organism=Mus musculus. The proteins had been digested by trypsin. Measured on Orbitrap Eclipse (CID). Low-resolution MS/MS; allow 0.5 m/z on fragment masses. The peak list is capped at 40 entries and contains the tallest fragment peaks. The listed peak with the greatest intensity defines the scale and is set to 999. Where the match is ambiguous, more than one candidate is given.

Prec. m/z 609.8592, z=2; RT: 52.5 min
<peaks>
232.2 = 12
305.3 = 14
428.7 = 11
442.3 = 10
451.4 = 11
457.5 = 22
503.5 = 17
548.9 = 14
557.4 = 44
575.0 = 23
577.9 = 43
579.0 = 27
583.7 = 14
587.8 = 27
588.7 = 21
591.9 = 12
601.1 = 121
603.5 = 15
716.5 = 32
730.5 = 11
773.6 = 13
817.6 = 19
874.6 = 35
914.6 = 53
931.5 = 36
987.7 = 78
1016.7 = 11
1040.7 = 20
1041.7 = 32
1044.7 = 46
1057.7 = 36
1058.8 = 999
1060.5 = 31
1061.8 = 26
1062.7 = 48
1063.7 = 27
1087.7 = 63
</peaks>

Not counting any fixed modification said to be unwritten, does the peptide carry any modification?
Yes, the peptide is modified: a TMTpro tag on the N-terminus.

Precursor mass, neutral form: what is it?
Evaluating 2 × (m/z − 1.00728) gives 1217.704 Da.

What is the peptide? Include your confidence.
[TMTpro]-PSNLGTGLR
Match confidence: 99%

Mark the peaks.
601.1: precursor-H2O++
914.6: b7-NH3
1044.7: b8
931.5: b7
874.6: b6
716.5: b4
603.5: b3
773.6: b5

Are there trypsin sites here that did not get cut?
Missed sites: 0.